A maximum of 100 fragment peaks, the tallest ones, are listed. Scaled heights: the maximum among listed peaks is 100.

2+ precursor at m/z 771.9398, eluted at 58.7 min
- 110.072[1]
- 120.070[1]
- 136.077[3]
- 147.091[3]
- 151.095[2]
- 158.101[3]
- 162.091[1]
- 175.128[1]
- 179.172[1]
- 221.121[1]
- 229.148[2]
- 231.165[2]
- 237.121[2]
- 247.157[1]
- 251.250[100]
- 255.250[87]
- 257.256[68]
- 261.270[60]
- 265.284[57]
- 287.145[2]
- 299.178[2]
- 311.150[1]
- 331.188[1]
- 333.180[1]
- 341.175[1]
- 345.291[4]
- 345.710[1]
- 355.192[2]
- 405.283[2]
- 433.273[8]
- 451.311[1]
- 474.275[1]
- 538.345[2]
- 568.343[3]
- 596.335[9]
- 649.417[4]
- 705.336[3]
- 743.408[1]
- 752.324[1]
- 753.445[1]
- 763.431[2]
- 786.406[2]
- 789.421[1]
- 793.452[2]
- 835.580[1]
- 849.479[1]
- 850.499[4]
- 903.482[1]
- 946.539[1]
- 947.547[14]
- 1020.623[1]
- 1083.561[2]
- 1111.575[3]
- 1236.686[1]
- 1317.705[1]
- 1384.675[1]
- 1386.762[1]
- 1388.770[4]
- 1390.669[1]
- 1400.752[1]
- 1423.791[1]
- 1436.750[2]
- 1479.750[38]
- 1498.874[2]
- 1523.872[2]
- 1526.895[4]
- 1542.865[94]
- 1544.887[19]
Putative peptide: (tmtpro)-QYPPNTSK(tmtpro)
Estimated confidence: 90%
Modifications: a TMTpro tag on the N-terminus and a TMTpro tag on K8
Elemental formula: C57[13C]14H113N13[15N]4O20
Error: -3.1 ppm
Cleavages seen: 6 of 7
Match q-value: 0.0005
Measured neutral mass: 1541.865 Da
Stretches of unproven order: N5-T6
Fragment matches:
136.077 imm Y
405.283 a1
433.273 b1
451.311 y1
474.275 y6^2
538.345 y2
568.343 a2
596.335 b2
753.445 y4
763.431 precursor-NH3^2
850.499 y5
947.547 y6
1542.865 precursor

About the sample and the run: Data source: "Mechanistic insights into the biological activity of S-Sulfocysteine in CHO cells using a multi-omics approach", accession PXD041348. The sample was sourced from Cricetulus griseus. Digest: trypsin. Acquisition was done on timsTOF Pro.